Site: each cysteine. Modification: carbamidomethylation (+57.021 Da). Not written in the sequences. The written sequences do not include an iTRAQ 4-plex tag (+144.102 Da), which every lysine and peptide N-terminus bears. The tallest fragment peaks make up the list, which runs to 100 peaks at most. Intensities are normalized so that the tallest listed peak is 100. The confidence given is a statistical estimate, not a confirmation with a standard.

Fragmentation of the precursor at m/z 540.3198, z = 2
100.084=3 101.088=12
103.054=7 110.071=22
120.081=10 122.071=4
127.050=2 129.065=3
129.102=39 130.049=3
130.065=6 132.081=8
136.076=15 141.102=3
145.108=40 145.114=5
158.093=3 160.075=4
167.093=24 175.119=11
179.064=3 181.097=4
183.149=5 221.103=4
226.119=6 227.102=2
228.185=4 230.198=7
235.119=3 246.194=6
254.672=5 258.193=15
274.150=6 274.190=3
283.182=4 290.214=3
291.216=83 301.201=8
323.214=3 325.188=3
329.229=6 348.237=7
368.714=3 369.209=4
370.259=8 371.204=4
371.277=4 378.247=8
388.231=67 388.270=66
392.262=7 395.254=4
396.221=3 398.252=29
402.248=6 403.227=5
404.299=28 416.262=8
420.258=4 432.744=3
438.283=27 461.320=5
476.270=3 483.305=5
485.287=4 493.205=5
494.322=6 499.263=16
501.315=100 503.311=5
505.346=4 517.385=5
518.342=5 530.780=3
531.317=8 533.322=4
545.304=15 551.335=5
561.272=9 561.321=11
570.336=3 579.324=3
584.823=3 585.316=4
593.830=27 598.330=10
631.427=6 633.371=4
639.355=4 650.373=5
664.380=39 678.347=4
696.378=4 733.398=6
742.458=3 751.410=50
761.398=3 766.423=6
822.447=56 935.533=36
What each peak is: 501.315 [y3] | 291.216 [y1] | 388.231 [y2] | 388.270 [a3] | 822.447 [y6] | 751.410 [y5] | 145.108 [whole tag] | 664.380 [y4] | 398.252 [b3-H2O] | 136.076 [Imm-Y] | 258.193 [b1] | 561.321 [b4-H2O] | 416.262 [b3] | 531.317 [p-H2O²⁺] | 230.198 [a1] | 733.398 [y5-H2O] | 329.229 [b2] | 483.305 [y3-H2O] | 371.204 [y2-NH3] | 274.190 [y1-NH3] | 579.324 [b4]
Peptide: LASYLD(-h2o)K (0.90)
Share of listed intensity explained: 52%; Order taken from the database: none

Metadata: The analysed material came from Homo sapiens. Conditions of this sample: material: brain vessel tissue; groups in itraq mix: control and three intracranial aneurysm subgroups (pooled). The protease here was trypsin. Precursors were fragmented using HCD; instrument: LTQ Orbitrap.